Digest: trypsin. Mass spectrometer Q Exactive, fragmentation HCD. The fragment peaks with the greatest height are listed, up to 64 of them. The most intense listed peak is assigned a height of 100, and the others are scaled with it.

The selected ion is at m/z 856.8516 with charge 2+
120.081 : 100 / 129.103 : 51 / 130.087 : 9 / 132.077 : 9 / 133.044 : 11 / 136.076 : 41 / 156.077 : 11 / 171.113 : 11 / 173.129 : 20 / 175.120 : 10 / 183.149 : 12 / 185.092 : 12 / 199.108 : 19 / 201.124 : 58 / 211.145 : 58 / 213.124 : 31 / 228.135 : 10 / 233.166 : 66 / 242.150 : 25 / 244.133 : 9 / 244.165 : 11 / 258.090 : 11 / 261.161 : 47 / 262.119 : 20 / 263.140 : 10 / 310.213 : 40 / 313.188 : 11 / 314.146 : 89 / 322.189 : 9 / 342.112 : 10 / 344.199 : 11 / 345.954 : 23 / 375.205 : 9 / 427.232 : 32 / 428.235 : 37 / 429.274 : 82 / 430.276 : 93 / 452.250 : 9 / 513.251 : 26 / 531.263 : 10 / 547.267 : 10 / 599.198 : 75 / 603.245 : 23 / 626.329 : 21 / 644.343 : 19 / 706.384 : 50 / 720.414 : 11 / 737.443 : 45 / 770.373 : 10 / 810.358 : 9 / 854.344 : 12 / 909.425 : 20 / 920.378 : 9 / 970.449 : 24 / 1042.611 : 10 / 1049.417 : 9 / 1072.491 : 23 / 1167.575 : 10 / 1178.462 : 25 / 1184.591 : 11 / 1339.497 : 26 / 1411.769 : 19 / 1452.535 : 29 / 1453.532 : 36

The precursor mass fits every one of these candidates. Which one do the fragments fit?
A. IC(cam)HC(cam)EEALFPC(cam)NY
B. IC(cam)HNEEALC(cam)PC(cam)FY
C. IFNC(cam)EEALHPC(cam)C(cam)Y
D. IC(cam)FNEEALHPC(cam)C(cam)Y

The answer is C. Per candidate, the matched b and y ions number 0 for A, 1 for B, 8 for C and 5 for D.

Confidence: confident, 99%
Assignments: 120.081 [imm. F], 599.198 [y4], 233.166 [a2], 261.161 [b2], 136.076 [imm. Y], 1453.532 [y11 13C], 1452.535 [y11], 1178.462 [y9], 133.044 [imm. C(cam)], 342.112 [y2], 1049.417 [y8], 920.378 [y7], 322.189 [internal ALH], 375.205 [b3]